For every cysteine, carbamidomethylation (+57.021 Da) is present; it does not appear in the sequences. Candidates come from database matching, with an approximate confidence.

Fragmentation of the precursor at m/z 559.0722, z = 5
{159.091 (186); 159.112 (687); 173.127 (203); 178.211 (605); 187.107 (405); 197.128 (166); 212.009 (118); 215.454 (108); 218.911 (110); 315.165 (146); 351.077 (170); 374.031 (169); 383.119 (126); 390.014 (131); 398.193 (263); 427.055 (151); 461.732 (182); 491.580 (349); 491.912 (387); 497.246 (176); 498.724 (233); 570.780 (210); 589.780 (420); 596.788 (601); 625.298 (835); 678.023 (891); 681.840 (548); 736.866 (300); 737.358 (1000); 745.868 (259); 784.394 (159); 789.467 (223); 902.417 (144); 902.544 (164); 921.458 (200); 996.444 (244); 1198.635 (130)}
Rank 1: AHHTYVNIGFWSSVPVGPEEGHTNR
Confidence: 0.60
Observed mass: 2790.325 Da
Annotation:
159.091,imm W
398.193,y11³⁺
497.246,b9²⁺
498.724,y9²⁺
570.780,b10²⁺
596.788,y11²⁺
996.444,y9

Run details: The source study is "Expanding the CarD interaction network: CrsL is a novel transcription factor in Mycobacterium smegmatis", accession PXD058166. Source species: Mycolicibacterium smegmatis. Sample details: material: cells; genotype: wild type (untagged); time: stationary phase (24 h); medium: Middlebrook 7H9 with 0.2% glycerol and 0.05% Tween 80; extract: anti-FLAG immunoprecipitation eluate. Enzyme: trypsin. Instrument: Orbitrap Fusion Lumos (fragmentation by HCD).